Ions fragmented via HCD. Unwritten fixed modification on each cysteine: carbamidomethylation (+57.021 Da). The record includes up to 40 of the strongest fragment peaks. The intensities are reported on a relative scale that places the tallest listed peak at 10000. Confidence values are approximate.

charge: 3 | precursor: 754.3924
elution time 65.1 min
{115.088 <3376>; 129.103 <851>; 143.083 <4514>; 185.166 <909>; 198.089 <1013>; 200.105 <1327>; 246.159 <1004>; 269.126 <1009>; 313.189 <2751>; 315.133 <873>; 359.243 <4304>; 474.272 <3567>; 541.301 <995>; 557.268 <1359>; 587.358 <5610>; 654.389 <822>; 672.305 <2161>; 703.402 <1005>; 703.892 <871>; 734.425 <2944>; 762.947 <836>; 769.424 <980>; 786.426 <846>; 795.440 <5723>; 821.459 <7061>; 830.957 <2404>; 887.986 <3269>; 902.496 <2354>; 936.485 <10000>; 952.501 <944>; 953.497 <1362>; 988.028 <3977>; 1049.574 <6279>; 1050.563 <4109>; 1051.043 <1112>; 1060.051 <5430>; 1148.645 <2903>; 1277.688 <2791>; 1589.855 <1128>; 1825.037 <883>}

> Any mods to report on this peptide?
Modifications to report: none.

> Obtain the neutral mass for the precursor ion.
Using (m/z − 1.00728) × 3, the mass is 2260.155 Da.

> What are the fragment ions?
y2 246.159
y3 359.243
y4 474.272
y5 587.358
y6 734.425
y7 821.459
y8 936.485
y9 1049.574
y10 1148.645
y11 1277.688
y12++ 703.402
y14++ 795.440
y15++ 830.957
y16++ 887.986
y17++ 952.501
y18++ 988.028
y20++ 1060.051
b2 143.083
b3 200.105
b8 672.305
b12++ 557.268
y14-H2O++ 786.426
y20-H2O++ 1051.043
b4-H2O 269.126
a2 115.088
internal-PSK 313.189
internal-AEN 315.133
internal-PSKEV 541.301
internal-PSKEVL 654.389

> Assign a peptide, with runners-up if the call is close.
AAGSAENAPSKEVLDSFLDLAR
Certainty: firm
Competing matches: nothing close

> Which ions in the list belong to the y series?
y2, y3, y4, y5, y6, y7, y8, y9, y10, y11, y12, y14, y15, y16, y17, y18 and y20.

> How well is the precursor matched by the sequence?
With a calculated m/z of 754.3851, the error comes to +9.6 ppm.